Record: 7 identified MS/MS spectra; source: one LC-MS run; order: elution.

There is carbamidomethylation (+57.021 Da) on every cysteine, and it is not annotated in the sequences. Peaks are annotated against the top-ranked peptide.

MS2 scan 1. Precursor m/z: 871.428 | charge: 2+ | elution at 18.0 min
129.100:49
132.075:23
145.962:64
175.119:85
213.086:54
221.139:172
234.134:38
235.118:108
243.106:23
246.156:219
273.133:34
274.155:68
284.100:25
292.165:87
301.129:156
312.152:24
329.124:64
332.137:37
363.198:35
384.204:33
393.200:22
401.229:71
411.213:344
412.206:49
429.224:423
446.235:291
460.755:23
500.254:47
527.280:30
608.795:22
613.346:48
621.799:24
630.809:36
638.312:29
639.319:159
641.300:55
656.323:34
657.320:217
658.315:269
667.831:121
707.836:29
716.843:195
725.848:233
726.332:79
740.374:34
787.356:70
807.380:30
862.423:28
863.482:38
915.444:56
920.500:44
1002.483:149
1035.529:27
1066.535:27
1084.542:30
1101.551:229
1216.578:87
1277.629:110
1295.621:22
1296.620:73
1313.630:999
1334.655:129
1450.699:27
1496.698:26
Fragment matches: 175.119 [y1], 246.156 [y2], 446.235 [y4], 658.315 [y6], 787.356 [y7], 915.444 [y8], 1002.483 [y9], 1101.551 [y10], 1216.578 [y11], 608.795 [y11++], 1313.630 [y12], 657.320 [y12++], 1450.699 [y13], 725.848 [y13++], 807.380 [y14++], 292.165 [b2], 429.224 [b3], 641.300 [b5], 740.374 [b6], 1084.542 [b9], 1296.620 [b11], 1496.698 [b13], 1295.621 [y12-H2O], 716.843 [y13-H2O++], 274.155 [b2-H2O], 411.213 [b3-H2O], 1066.535 [b9-H2O], 401.229 [a3], 862.423 [prec-H2O++], 213.086 [int(PD)], 235.118 [int(HP)], 273.133 [int(YH-CO)], 301.129 [int(YH)], 527.280 [int(PDVSK)], 656.323 [int(PDVSKE)]
Top hit: KYHPDVSKEPDAEAR (99%)
Share of listed intensity explained: 75% | Protein match: Curved DNA-binding protein (cbpA, Q7AFV7) | Order not shown by the fragments: P10-D11, A12-E13

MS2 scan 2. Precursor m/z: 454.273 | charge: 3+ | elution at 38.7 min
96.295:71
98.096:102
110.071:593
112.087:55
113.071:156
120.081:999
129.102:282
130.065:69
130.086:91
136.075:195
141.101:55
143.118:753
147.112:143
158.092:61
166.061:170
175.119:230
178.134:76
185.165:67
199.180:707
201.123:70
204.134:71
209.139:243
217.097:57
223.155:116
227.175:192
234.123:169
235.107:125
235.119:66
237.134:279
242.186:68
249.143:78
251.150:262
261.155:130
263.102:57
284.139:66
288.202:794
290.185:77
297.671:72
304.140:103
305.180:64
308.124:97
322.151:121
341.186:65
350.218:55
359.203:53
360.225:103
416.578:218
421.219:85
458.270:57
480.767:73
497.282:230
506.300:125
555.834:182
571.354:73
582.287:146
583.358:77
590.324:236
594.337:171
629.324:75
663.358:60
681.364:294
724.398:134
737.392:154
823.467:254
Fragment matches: 175.119 [y1], 288.202 [y2], 629.324 [y5], 506.300 [y8++], 555.834 [y9++], 416.578 [y10+++], 251.150 [b2], 350.218 [b3], 158.092 [y1-NH3], 223.155 [a2], 110.071 [imm H], 112.087 [imm R-NH3]
Top hit: LHVLLRPEDLR (99%)
Share of listed intensity explained: 25% | Protein match: Spermidine/putrescine import ATP-binding protein PotA (potA, P69876) | Order not shown by the fragments: L4-R6, P7-D9

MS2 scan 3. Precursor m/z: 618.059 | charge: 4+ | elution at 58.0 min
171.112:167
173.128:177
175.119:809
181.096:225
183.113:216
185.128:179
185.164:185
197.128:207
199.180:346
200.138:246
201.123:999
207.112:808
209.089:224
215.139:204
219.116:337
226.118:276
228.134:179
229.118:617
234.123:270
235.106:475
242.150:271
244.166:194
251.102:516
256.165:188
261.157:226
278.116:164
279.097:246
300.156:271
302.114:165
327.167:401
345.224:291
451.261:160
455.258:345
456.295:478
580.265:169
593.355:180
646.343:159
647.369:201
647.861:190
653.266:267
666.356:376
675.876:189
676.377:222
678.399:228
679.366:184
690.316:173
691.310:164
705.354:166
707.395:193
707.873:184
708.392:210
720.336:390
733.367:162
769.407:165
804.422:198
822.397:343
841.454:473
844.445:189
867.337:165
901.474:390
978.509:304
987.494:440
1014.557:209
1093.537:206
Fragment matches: 175.119 [y1], 456.295 [y4], 593.355 [y5], 707.395 [y6], 844.445 [y7], 901.474 [y8], 1014.557 [y9], 679.366 [y12++], 707.873 [y13++], 235.106 [b2], 675.876 [y13-CH4SO++], 207.112 [a2], 302.114 [int(GPM[Oxidation])], 676.377 [y13-CH4SO++ isotope]
Top hit: AYIDYVGSWGPM[Oxidation]VLGHNHPAIR (90%)
Share of listed intensity explained: 26% | Protein match: Glutamate-1-semialdehyde 2,1-aminomutase (hemL, Q8X4V5) | Order not shown by the fragments: A1-Y2, I3-W9, P11-V13, P19-I21

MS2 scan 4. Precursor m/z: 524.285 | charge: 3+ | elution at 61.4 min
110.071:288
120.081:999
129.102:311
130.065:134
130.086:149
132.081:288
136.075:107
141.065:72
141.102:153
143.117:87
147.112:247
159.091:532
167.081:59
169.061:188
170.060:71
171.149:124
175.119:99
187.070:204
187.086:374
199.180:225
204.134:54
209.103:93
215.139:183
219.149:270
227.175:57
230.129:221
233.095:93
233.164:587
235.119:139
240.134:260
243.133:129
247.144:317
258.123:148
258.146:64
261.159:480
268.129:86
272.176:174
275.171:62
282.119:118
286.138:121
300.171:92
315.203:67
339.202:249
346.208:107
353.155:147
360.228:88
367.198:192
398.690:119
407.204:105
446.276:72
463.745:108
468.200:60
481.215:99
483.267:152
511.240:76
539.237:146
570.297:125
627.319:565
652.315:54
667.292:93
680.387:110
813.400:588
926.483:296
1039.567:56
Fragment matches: 147.112 [y1], 275.171 [y2], 346.208 [y3], 483.267 [y4], 570.297 [y5], 627.319 [y6], 813.400 [y7], 407.204 [y7++], 926.483 [y8], 463.745 [y8++], 1039.567 [y9], 187.070 [b2], 286.138 [b3], 129.102 [y1-H2O], 130.086 [y1-NH3], 398.690 [y7-NH3++], 169.061 [b2-H2O], 268.129 [b3-H2O], 367.198 [b4-H2O], 258.146 [a3], 199.180 [int(LL-CO)], 209.103 [int(HA)], 219.149 [int(VF-CO)], 227.175 [int(LL)], 233.164 [int(FL-CO)], 247.144 [int(VF)], 261.159 [int(FL)], 272.176 [int(LW-CO)], 282.119 [int(GSH)], 300.171 [int(LW)], 353.155 [int(GSHA)], 360.228 [int(VFL)], 468.200 [int(WGSH)], 110.071 [imm H], 120.081 [imm F], 159.091 [imm W]
Top hit: EGVVFLLWGSHAQK (99%)
Share of listed intensity explained: 69% | Protein match: Uracil-DNA glycosylase (ung, Q8X444) | Order not shown by the fragments: E1-G2, V4-F5

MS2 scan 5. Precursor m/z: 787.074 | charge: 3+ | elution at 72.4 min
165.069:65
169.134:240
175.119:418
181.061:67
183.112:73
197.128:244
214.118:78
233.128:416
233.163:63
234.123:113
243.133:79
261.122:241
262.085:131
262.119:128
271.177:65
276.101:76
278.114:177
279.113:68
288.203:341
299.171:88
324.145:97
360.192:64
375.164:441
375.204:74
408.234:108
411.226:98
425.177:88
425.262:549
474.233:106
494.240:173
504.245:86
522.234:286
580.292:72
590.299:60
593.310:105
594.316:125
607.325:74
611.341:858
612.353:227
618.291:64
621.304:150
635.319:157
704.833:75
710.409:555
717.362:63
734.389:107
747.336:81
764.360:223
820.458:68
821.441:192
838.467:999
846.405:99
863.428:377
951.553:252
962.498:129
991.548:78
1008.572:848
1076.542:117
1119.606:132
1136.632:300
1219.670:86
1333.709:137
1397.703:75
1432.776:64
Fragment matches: 175.119 [y1], 288.203 [y2], 425.262 [y3], 611.341 [y4], 710.409 [y5], 838.467 [y6], 951.553 [y7], 1008.572 [y8], 1136.632 [y9], 1397.703 [y11], 197.128 [b2], 360.192 [b3], 474.233 [b4], 621.304 [b5], 734.389 [b6], 863.428 [b7], 962.498 [b8], 1076.542 [b9], 271.177 [y2-NH3], 408.234 [y3-NH3], 594.316 [y4-NH3], 821.441 [y6-NH3], 411.226 [y6-NH3++], 991.548 [y8-NH3], 1119.606 [y9-NH3], 1219.670 [y10-CH4SO], 1333.709 [y11-CH4SO], 1432.776 [y12-CH4SO], 717.362 [b6-NH3], 846.405 [b7-NH3], 169.134 [a2], 593.310 [a5], 214.118 [int(VN)], 233.128 [int(PY-CO)], 234.123 [int(NF-CO)], 243.133 [int(LE)], 261.122 [int(PY)], 262.085 [int(NM[Oxidation])], 262.119 [int(NF)], 276.101 [int(M[Oxidation]Q)], 278.114 [int(YN)], 299.171 [int(QGI)], 324.145 [int(WH)], 375.164 [int(PYN)], 375.204 [int(NFL)], 504.245 [int(NFLE)], 522.234 [int(PYNF)], 635.319 [int(PYNFL)], 764.360 [int(PYNFLE)]
Top hit: VPYNFLEVNM[Oxidation]QGIQVWHLR (95%)
Share of listed intensity explained: 89% | Protein match: Outer membrane protein Slp (slp, P37194) | Order not shown by the fragments: V1-P2

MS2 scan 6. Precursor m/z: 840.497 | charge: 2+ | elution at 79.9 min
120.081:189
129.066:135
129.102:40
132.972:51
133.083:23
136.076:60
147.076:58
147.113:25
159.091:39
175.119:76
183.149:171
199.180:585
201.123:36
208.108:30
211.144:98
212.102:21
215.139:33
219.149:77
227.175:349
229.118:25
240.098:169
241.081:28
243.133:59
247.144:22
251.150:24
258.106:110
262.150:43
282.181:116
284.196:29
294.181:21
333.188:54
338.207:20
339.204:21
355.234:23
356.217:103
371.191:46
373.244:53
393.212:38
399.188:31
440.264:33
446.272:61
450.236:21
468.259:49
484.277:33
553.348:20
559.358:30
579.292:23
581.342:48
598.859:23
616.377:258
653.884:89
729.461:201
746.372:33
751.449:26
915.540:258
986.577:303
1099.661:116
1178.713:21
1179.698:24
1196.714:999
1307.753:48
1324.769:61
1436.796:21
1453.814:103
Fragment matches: 175.119 [y1], 262.150 [y2], 333.188 [y3], 446.272 [y4], 559.358 [y5], 616.377 [y6], 729.461 [y7], 915.540 [y8], 986.577 [y9], 1099.661 [y10], 1196.714 [y11], 598.859 [y11++], 1324.769 [y12], 1453.814 [y13], 227.175 [b2], 356.217 [b3], 484.277 [b4], 1178.713 [y11-H2O], 1179.698 [y11-NH3], 1307.753 [y12-NH3], 653.884 [y12-H2O++], 1436.796 [y13-NH3], 338.207 [b3-H2O], 199.180 [a2], 183.149 [int(PI-CO)], 211.144 [int(PI)], 215.139 [int(IE-CO)], 240.098 [int(EQ-H2O)], 243.133 [int(IE)], 258.106 [int(EQ)], 282.181 [int(PIA)], 284.196 [int(LGL)], 339.204 [int(QPI)], 355.234 [int(GLLA)], 371.191 [int(IEQ)], 468.259 [int(PIAW)], 581.342 [int(PIAWL)], 159.091 [imm W]
Top hit: LIEQPIAWLGLLASR (99%)
Share of listed intensity explained: 81% | Protein match: Uncharacterized protein YqeB (yqeB, Q46808) | Order not shown by the fragments: none

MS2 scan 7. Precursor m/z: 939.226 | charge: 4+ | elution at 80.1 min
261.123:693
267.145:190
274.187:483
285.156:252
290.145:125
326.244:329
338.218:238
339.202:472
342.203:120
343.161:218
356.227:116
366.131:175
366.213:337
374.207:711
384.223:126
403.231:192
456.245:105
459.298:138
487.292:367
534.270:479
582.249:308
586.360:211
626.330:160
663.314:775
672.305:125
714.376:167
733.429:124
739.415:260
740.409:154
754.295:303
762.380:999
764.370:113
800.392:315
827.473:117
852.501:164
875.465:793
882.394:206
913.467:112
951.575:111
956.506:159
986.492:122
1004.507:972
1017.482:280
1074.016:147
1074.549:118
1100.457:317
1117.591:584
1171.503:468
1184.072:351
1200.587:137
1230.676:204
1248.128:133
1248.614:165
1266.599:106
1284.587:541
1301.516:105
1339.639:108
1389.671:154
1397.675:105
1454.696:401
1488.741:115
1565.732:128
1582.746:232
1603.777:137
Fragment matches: 290.145 [y2], 582.249 [y4], 754.295 [y6], 882.394 [y7], 1100.457 [y9], 1171.503 [y10], 1284.587 [y11], 1397.675 [y12], 1454.696 [y13], 1582.746 [y14], 1184.072 [y22++], 1248.128 [y23++], 326.244 [b3], 1266.599 [y11-H2O], 1565.732 [y14-NH3], 342.203 [int(LLD)], 343.161 [int(LDN)], 366.131 [int(SDY)], 456.245 [int(LLDN)]
Top hit: VLLLDNLSDYIKPGMSVEAIQGIIASMKGDYEDR (90%)
Share of listed intensity explained: 26% | Protein match: Pole-localizer protein TmaR (tmaR, P0A8M8) | Order not shown by the fragments: V1-L3, L4-I11, P13-I20, S26-M27, G29-D30, Y31-E32, D33-R34

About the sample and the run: Derived from Escherichia coli. Digestion of the proteins employed trypsin. Spectra were acquired by HCD fragmentation; the instrument was Q Exactive.